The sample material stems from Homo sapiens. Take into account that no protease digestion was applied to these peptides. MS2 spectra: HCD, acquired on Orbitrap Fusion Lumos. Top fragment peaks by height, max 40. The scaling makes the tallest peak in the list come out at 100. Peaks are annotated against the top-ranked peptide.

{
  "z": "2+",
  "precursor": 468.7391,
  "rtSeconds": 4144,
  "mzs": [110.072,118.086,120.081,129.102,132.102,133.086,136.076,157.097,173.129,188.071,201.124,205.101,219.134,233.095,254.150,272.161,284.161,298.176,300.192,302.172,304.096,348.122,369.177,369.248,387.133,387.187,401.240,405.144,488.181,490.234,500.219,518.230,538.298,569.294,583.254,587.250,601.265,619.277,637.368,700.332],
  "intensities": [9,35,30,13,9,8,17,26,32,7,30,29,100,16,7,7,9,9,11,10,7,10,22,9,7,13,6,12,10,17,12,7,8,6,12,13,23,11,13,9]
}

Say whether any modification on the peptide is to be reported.
None to report.

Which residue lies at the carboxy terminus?
V = valine.

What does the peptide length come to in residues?
It contains 9 residues.

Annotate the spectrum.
{"118.086": "y1", "201.124": "y2-H2O", "205.101": "a2", "219.134": "y2", "233.095": "b2", "254.150": "internal-GIT-H2O", "272.161": "internal-GIT", "284.161": "internal-TVT-H2O", "300.192": "y3-H2O", "302.172": "internal-TVT", "304.096": "internal-MDG", "348.122": "b3", "387.133": "b4-H2O", "387.187": "internal-DGIT", "401.240": "y4-H2O", "405.144": "b4", "490.234": "a5", "500.219": "b5-H2O", "518.230": "b5", "601.265": "b6-H2O", "619.277": "b6", "700.332": "b7-H2O"}

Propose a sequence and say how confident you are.
TMDGITVTV
Confidence in the match: very high

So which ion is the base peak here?
At m/z 219.134 the ion is y2, which denotes the last 2 residues (TV), charge 1+.

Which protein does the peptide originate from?
Cytochrome P450 2E1 (CYP2E1, P05181), residues 285 to 293.

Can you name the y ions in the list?
y1 and y2.

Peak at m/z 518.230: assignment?
The peak at m/z 518.230 belongs to b5, i.e. the first 5 residues (TMDGI), charge 1+.